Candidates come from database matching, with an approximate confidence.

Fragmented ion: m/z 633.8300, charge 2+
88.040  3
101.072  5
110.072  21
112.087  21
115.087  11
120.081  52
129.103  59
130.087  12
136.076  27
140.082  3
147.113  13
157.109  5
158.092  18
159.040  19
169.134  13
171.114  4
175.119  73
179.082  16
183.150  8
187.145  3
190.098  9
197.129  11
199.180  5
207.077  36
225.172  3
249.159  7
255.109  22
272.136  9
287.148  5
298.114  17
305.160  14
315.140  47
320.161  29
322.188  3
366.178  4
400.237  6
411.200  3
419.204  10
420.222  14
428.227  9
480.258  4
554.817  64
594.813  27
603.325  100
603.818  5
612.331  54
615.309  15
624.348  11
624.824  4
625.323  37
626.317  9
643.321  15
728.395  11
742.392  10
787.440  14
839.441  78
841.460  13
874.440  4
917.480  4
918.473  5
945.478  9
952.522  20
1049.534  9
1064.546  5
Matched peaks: 175.119 (y1+ +R), 322.188 (y2+ +F), 480.258 (y4+ +SA), 643.321 (y5+ +Y), 742.392 (y6+ +V), 839.441 (y7+ +P), 420.222 (y7++), 952.522 (y8+ +I), 554.817 (y9++ +R), 159.040 (b1+ +(carb)-D), 315.140 (b2+ +R), 428.227 (b3+ +I), 624.348 (b5+ +PV), 874.440 (b7+ +YS), 945.478 (b8+ +A), 157.109 (y1-H2O+), 158.092 (y1-NH3+), 305.160 (y2-NH3+), 298.114 (b2-NH3+), 411.200 (b3-NH3+), 287.148 (a2+), 400.237 (a3+), 917.480 (a8+), 624.824 (parent-H2O++), 625.323 (parent-NH3++), 169.134 (internal PV-CO), 197.129 (internal PV), 88.040 (imm D), 112.087 (imm R-NH3), 120.081 (imm F), 136.076 (imm Y)
Candidate peptides: {"(carb)-DRIPVYSAFR": 0.90}
Calculated mass: 1265.6517 Da
Matched intensity: 53%
Backbone bonds with an ion: 9 of 9
Protein: Endonuclease domain-containing 1 protein (ENDOD1, O94919)
Residues: 73-82
Organism: Homo sapiens
Measured neutral mass: 1265.645 Da
Order taken from the database: none

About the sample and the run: The sample was sourced from Homo sapiens. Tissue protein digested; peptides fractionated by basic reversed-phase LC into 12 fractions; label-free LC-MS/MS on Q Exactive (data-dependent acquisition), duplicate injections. Recorded for this sample: material: lung tissue; clinical group: adjacent non-tumor lung; method: label-free LC-MS/MS, Q Exactive, basic reversed-phase fractionation; fraction: bRPLC fraction 09. Protein digestion was performed with trypsin. Peptide fragmentation: HCD.